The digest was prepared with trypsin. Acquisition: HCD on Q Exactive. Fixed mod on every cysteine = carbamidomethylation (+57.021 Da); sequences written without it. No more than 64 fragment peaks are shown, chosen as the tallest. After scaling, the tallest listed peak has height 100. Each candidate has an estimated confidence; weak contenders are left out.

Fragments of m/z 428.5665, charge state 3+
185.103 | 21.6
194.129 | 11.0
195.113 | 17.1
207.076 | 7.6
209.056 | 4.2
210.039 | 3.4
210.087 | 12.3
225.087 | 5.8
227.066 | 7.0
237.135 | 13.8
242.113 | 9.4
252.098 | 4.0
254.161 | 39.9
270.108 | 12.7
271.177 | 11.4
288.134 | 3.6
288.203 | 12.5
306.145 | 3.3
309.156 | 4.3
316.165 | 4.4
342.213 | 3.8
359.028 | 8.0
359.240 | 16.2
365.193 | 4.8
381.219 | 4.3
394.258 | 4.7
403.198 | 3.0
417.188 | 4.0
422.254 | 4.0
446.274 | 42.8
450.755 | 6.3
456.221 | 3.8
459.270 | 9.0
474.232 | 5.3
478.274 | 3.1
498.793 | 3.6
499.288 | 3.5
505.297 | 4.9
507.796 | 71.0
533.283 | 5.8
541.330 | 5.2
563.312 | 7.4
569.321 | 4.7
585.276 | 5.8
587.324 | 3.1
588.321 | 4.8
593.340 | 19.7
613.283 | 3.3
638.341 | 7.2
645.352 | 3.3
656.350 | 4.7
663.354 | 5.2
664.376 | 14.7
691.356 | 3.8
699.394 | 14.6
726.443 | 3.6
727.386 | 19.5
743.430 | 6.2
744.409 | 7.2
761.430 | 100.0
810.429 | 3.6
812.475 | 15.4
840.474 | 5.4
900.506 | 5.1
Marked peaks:
* 288.20 = y2
* 359.24 = y3
* 446.27 = y4
* 593.34 = y5
* 664.38 = y6
* 761.43 = y7
* 381.22 = y7++
* 459.27 = y8++
* 507.80 = y9++
* 270.11 = b2
* 691.36 = b6
* 271.18 = y2-NH3
* 342.21 = y3-NH3
* 744.41 = y7-NH3
* 900.51 = y8-NH3
* 450.76 = y8-NH3++
* 498.79 = y9-H2O++
* 499.29 = y9-NH3++
* 563.31 = y10-NH3++
* 252.10 = b2-H2O
* 242.11 = a2
* 663.35 = a6
* 254.16 = int PR
* 288.13 = int AFS-H2O
* 306.15 = int AFS
* 316.17 = int PAF
* 403.20 = int PAFS
* 422.25 = int PRPA
* 474.23 = int PAFSA
* 569.32 = int PRPAF
* 656.35 = int PRPAFS
Interpretation: [Delta:H(2)C(2)]-DQPRPAFSAIR (90%)
Mods: an acetaldehyde adduct on the N-terminus | Calculated monoisotopic mass: 1282.6782 Da | Precursor mass error: -0.4 ppm | Bonds covered: 8 of 10 | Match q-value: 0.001 | Protein: Complement C1q subcomponent subunit A (C1QA, P02745) | Location: 111-121 | Organism: Homo sapiens | Precursor neutral mass: 1282.678 Da